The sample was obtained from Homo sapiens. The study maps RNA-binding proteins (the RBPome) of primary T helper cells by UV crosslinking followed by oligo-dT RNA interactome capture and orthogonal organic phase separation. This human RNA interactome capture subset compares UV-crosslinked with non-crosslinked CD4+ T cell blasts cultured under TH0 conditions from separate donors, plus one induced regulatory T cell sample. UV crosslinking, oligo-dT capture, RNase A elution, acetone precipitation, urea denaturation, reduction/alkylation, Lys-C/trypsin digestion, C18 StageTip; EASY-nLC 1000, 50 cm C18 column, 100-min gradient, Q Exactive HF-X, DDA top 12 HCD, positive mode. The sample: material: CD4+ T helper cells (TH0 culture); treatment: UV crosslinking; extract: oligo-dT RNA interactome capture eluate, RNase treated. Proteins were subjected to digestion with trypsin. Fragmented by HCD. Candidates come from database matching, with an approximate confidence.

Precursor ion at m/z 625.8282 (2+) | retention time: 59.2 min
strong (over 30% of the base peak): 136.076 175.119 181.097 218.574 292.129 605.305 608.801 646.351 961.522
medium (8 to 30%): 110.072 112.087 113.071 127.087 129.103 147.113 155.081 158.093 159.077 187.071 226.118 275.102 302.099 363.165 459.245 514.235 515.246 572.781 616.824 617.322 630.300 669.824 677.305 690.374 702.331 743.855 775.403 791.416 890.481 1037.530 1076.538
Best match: (cam)-RYLDGLTAER
Confidence: unlikely, 30%
Competing matches: none
Interpreted peaks:
immonium Y 136.08
y1 175.12
b4 605.31
y6 646.35
precursor-H2O 2+ M+1 617.32
b6 775.40
precursor-H2O 2+ 616.82
immonium R-NH3 112.09
b9 1076.54
y9 1037.53
y1-NH3 158.09